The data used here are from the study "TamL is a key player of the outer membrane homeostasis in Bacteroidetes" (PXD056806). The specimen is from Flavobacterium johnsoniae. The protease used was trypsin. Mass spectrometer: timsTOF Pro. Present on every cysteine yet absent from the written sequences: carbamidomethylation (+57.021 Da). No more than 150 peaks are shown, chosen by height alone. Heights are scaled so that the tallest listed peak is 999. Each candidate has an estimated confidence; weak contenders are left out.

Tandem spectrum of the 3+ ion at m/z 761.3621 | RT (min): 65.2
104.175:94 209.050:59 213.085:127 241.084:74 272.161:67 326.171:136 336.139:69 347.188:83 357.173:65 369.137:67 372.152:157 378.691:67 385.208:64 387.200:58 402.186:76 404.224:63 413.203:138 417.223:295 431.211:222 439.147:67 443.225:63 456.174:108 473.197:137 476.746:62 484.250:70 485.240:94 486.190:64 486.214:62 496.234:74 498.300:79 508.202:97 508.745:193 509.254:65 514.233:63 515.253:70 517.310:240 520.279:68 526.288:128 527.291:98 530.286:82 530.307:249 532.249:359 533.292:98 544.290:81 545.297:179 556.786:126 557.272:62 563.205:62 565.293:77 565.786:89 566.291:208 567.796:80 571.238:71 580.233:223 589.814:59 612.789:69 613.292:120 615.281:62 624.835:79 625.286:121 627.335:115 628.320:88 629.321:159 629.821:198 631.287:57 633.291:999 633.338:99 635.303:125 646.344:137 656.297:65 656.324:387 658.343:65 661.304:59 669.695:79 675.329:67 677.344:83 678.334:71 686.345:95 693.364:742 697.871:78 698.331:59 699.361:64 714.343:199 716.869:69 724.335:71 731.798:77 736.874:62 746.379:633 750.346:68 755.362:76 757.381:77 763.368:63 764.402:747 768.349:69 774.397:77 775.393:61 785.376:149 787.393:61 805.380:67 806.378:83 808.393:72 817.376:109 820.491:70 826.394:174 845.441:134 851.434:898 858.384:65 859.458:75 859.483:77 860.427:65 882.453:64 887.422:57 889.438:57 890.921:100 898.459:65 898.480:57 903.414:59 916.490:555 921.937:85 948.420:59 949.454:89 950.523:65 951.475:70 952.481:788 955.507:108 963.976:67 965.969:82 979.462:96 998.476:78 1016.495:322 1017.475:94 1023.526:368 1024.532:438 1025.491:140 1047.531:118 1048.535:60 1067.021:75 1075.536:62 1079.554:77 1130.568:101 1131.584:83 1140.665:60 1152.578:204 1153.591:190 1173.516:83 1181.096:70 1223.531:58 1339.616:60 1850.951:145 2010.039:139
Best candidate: EQVEGISTNYNMGLITNNER
Estimated confidence: 0.90
Other contenders: none close
PTMs: none
Elemental formula: C94H152N28O36S
Monoisotopic mass: 2281.0645 Da
Error: -0.0 ppm
Intensity explained: 20%
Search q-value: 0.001
Precursor neutral mass: 2281.064 Da
Assignments: 633.291 y5, 746.379 y6, 916.490 y8, 656.324 b6, 532.249 y4, 826.394 b8-H2O, 1047.531 y9, 755.362 precursor-H2O+++, 859.458 y7, 241.084 b2-NH3, 515.253 y9-H2O++, 805.380 y14-NH3++, 357.173 b3, 443.225 internal-ITNN, 514.233 y4-H2O, 486.214 b4, 615.281 y5-H2O, 1048.535 y9 iso1, 898.480 y8-H2O
Likely also present: ITESITENQLQATSAYLQNR, charge 3, m/z 760.72; its peaks: 417.223 y3, 431.211 b4, 530.307 y4, 693.364 y5, 764.402 y6, 851.434 y7, 952.481 y8, 1016.495 b9, 1023.526 y9